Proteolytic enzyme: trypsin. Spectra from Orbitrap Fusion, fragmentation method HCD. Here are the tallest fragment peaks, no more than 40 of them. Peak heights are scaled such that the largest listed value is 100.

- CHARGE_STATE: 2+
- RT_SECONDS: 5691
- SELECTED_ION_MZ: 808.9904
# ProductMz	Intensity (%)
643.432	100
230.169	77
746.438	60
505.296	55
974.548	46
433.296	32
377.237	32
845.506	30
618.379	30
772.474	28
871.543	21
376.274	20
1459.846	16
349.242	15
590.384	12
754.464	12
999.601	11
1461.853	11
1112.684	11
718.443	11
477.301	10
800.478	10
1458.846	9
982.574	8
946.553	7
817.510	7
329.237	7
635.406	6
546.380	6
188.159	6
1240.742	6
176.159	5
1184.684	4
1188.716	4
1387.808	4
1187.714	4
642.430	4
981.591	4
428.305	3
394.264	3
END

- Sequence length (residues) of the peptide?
  It has 10 residues.

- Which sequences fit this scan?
  [TMT6plex]-FQLQVEPLGK[TMT6plex] - confident, 99%

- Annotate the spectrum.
  y1	376.274
y2	433.296
y3	546.380
y4	643.432
y5	772.474
y6	871.543
y7	999.601
y8	1112.684
y9	1240.742
b1	377.237
b2	505.296
b3	618.379
b4	746.438
b5	845.506
b6	974.548
b8	1184.684
y5-H2O	754.464
y7-H2O	981.591
y7-NH3	982.574
a1	349.242
a2	477.301
a3	590.384
a4	718.443
a5	817.510
a6	946.553
precursor-NH3++	800.478
tag ion	230.169